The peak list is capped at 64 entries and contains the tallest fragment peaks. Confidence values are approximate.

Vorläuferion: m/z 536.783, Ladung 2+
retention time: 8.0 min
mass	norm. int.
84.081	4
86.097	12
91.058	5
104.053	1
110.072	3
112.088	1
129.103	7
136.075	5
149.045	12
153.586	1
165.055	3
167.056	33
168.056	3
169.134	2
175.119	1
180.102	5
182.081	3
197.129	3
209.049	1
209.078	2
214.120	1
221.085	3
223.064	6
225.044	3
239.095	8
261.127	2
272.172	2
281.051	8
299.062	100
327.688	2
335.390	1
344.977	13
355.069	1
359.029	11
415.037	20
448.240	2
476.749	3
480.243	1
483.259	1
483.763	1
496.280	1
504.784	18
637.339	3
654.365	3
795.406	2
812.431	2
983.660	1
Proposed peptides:
1. IM[+15.9949]GTPERPR [high, 90%]
Elemental formula: C44H77N15O14S; Monoisotopic mass: 1071.5495 Da; Cleavages seen: 5 of 8; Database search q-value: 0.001; From protein: Large ribosomal subunit protein uL18 (rplR, A0A0K2G9N2); Protein's organism: Nitrospira moscoviensis; Order not fixed by the main ion series: G3-T4, P5-R7
Peak identities: 86.097 (immonium L/I), 104.053 (immonium M), 112.088 (immonium R-NH3), 175.119 (y1), 197.129 (b2-CH4SO), 261.127 (b2), 272.172 (y2), 327.688 (y5²⁺), 448.240 (y8-CH4SO²⁺), 480.243 (y8²⁺), 504.784 (prec-CH4SO²⁺), 637.339 (y5-NH3), 654.365 (y5), 795.406 (y7-NH3), 812.431 (y7)

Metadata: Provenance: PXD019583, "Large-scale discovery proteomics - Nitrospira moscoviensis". Species sampled: Nitrospira moscoviensis. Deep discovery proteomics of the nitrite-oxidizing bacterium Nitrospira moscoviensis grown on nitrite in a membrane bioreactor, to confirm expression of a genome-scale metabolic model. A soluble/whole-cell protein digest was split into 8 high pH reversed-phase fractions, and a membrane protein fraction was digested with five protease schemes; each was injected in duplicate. Proteins were cut into peptides with trypsin. The experiment used Q Exactive as its mass spectrometer.